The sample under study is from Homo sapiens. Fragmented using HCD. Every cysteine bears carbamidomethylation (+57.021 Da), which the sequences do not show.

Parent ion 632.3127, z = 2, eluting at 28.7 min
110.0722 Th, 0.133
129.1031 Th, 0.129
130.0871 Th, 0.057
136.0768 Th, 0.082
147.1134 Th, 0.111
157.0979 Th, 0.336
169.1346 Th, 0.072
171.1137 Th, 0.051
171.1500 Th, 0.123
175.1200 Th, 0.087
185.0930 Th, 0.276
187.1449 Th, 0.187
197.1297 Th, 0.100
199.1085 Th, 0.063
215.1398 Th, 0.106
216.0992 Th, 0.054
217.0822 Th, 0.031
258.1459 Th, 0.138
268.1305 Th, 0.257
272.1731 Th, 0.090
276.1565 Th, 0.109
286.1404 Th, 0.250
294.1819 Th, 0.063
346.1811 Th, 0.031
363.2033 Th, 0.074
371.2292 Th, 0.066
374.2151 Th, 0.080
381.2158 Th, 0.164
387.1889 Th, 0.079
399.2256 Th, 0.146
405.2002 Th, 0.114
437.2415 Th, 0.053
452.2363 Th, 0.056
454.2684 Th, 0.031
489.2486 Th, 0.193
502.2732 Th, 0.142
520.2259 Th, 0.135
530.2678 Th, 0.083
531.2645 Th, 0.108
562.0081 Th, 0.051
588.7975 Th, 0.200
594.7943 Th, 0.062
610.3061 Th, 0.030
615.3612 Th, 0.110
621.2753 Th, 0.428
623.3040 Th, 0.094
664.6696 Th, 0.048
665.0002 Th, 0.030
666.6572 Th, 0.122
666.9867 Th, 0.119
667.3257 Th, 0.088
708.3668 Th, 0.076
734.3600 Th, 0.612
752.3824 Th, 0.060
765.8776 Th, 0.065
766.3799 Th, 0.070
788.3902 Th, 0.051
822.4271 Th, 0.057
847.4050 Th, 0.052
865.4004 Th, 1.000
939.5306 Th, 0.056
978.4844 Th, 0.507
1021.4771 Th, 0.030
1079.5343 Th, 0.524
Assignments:
y1-H2O: 129.1031
y1-NH3: 130.0871
y1: 147.1134
a2: 157.0979
internal PT-CO: 171.1137
b2: 185.0930
internal TL-CO: 187.1449
internal TL-H2O: 197.1297
internal PT: 199.1085
internal TL: 215.1398
internal TD: 217.0822
a3: 258.1459
b3-H2O: 268.1305
y2: 276.1565
b3: 286.1404
internal TLM: 346.1811
a4: 371.2292
b4-H2O: 381.2158
y3-H2O: 387.1889
b4: 399.2256
y3: 405.2002
a5: 502.2732
y4: 520.2259
b5: 530.2678
y9-H2O^2: 531.2645
y10^2: 588.7975
y5: 621.2753
prec-H2O^2: 623.3040
y6: 734.3600
y7: 865.4004
y8: 978.4844
y9: 1079.5343
Proposed sequence: SPTLMLTDEEK
Est. probability: 99%
Mods: none | Explained intensity: 74% | Protein: Ubiquitin carboxyl-terminal hydrolase 8 (USP8, P40818) | Protein positions: 452-462 | Organism: Homo sapiens | Precursor neutral mass: 1262.611 Da | Stretches of unproven order: none